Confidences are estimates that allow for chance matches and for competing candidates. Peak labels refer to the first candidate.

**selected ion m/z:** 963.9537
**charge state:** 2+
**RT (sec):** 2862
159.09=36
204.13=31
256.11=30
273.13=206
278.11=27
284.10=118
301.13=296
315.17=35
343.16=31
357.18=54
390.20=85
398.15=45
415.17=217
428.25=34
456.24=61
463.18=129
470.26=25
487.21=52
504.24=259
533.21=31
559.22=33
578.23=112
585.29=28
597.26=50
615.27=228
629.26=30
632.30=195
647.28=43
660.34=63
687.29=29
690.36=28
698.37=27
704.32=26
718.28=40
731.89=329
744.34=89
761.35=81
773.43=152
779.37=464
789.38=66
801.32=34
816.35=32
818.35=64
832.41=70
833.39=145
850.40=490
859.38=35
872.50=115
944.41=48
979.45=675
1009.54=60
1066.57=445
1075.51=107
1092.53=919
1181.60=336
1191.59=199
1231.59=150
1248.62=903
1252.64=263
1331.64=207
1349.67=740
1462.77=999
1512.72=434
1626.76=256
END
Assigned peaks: 204.13 (y2 +GK); 390.20 (y4 +GE); 504.24 (y5 +N); 632.30 (y6 +Q); 779.37 (y7 +F); 850.40 (y8 +A); 979.45 (y9 +E); 1092.53 (y10 +I); 1191.59 (y11 +V); 1248.62 (y12 +G); 1349.67 (y13 +T); 1512.72 (y14 +Y); 1626.76 (y15 +N); 301.13 (b2 +NW); 415.17 (b3 +N); 578.23 (b4 +Y); 315.17 (y3-18); 487.21 (y5-17); 615.27 (y6-17); 761.35 (y7-18); 1075.51 (y10-17); 1231.59 (y12-17); 284.10 (b2-17); 398.15 (b3-17); 818.35 (b7-17); 273.13 (a2); 278.11 (internal NY); 159.09 (imm(W))
Proposed peptides:
#1 NWNYTGVIEAFQNGEGK: near certain
Chemical formula: C86H123N23O28 | Theoretical neutral mass: 1925.8908 Da | Precursor error: +1.1 ppm | Explained intensity: 64% | Backbone bonds with an ion: 13 of 16 | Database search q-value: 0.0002 | Source protein: pyruvate decarboxylase (PPAR00522_LOCUS19080, A0A7S0VED7) | Protein positions: 494-510 | Precursor neutral mass: 1925.893 Da | Residues whose order the peaks leave open: N1-W2, G14-E15, G16-K17

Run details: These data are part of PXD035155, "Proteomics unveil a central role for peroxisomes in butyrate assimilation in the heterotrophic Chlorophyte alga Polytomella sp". organism=Polytomella sp. SAG 198.80. Sample details: strain: SAG 198.80; material: cells; medium: HAP medium with acetate (1 gC/L); time: exponential growth phase. Protease: trypsin. Mass spectrometer used: Q Exactive HF.